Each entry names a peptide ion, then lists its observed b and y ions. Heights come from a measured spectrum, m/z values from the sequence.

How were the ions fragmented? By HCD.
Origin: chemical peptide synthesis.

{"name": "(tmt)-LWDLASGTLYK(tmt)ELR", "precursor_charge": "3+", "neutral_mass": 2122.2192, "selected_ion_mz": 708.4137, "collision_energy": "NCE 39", "MZ": [175.119, 288.203, 343.254, 387.755, 417.246, 469.287, 525.829, 529.334, 576.353, 604.864, 644.361, 648.380, 683.898, 740.440, 757.445, 774.503, 797.954, 828.482, 853.998, 890.993, 915.514, 918.519, 937.567, 972.535, 975.061, 1050.651, 1073.583, 1151.699, 1186.667, 1208.720, 1295.752, 1349.730, 1366.789, 1594.900], "intensity": [0.57, 0.95, 0.62, 0.05, 0.05, 0.07, 0.07, 0.15, 0.05, 0.08, 1.00, 0.12, 0.13, 0.73, 0.33, 0.07, 0.20, 0.18, 0.12, 0.40, 0.07, 0.37, 0.10, 0.07, 0.17, 0.05, 0.08, 0.03, 0.03, 0.05, 0.12, 0.02, 0.08, 0.02], "ion": ["y1", "y2", "b1", "y4++", "y3", "y5++", "y6++", "b2", "y7++", "y8++", "b3", "y9++", "y10++", "y11++", "b4", "y4", "y12++", "b5", "b11++", "y13++", "b6", "b12++", "y5", "b7", "b13++", "y6", "b8", "y7", "b9", "y8", "y9", "b10", "y10", "y12"]}

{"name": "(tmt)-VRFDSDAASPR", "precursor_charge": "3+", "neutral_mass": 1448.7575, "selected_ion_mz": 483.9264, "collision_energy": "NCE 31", "MZ": [175.119, 243.174, 272.172, 316.708, 329.239, 359.204, 374.221, 417.737, 430.241, 475.251, 501.278, 510.769, 546.288, 589.804, 616.305, 638.330, 703.337, 818.364, 949.494, 965.432], "intensity": [0.14, 0.11, 0.08, 0.02, 0.03, 0.13, 1.00, 0.04, 0.20, 0.80, 0.56, 0.10, 0.15, 0.20, 0.07, 0.03, 0.27, 0.02, 0.01, 0.01], "ion": ["y1", "b2++", "y2", "b3++", "b1", "y3", "b4++", "b5++", "y4", "b6++", "y5", "b7++", "b8++", "b9++", "y6", "b10++", "y7", "y8", "b6", "y9"]}

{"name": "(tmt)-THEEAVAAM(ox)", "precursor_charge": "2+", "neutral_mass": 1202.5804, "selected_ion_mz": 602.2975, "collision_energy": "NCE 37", "MZ": [166.053, 237.090, 308.127, 331.218, 363.685, 399.203, 407.196, 448.737, 468.277, 484.256, 597.319, 726.362, 797.399, 896.468, 967.505, 1038.542], "intensity": [0.54, 0.29, 0.07, 0.04, 0.56, 1.00, 0.01, 0.13, 0.16, 0.05, 0.12, 0.37, 0.60, 0.30, 0.18, 0.04], "ion": ["y1", "y2", "y3", "b1", "b4++", "b5++", "y4", "b6++", "b2", "b7++", "b3", "b4", "b5", "b6", "b7", "b8"]}

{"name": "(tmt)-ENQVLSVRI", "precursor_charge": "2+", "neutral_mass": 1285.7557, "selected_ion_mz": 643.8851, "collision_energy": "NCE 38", "MZ": [132.102, 288.203, 359.213, 387.271, 473.256, 474.303, 578.338, 601.314, 686.456, 700.383, 813.467, 900.499, 928.557, 999.567], "intensity": [0.17, 0.14, 0.46, 0.09, 0.22, 0.18, 1.00, 0.82, 0.13, 0.76, 0.51, 0.42, 0.35, 0.12], "ion": ["y1", "y2", "b1", "y3", "b2", "y4", "b8++", "b3", "y6", "b4", "b5", "b6", "y8", "b7"]}

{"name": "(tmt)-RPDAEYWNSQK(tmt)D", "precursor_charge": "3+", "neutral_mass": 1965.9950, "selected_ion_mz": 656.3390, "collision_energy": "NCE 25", "MZ": [299.679, 399.719, 481.251, 491.303, 574.290, 619.361, 631.312, 674.828, 706.393, 738.857, 820.436], "intensity": [1.00, 0.29, 0.29, 0.29, 0.57, 0.29, 0.71, 0.43, 0.57, 0.29, 0.29], "ion": ["b3++", "b5++", "b6++", "y2", "b7++", "y3", "b8++", "b9++", "y4", "b10++", "y5"]}